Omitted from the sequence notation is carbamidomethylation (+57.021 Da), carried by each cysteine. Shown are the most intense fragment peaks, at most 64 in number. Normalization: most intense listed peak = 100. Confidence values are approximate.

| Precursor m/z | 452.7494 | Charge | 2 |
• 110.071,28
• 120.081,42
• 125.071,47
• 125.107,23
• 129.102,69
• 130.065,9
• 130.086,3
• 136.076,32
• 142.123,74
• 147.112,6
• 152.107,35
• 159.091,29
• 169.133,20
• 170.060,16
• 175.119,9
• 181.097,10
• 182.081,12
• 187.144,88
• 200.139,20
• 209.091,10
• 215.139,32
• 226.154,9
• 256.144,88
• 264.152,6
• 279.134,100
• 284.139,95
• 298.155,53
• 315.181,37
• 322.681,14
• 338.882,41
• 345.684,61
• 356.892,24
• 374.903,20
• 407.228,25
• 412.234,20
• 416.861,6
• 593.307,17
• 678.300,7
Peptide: LTPWKPY - 0.98
PTMs: none | Calculated monoisotopic mass: 903.4854 Da | Error: -1.3 ppm | Matched intensity: 34% | Cleavages seen: 5 of 6 | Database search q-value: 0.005 | Neutral mass: 903.484 Da | Residues whose order the peaks leave open: L1-T2
Annotation: imm. Y (136.076), imm. W (159.091), y1 (182.081), a2 (187.144), b2 (215.139), y2 (279.134), y5^2 (345.684), y3 (407.228), internal-PWK (412.234), y4 (593.307)

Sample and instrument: The specimen is from Rattus norvegicus. Conditions of this sample: method: nanoLC-MS/MS, data-dependent acquisition, label-free. Peptides were produced with trypsin as the protease.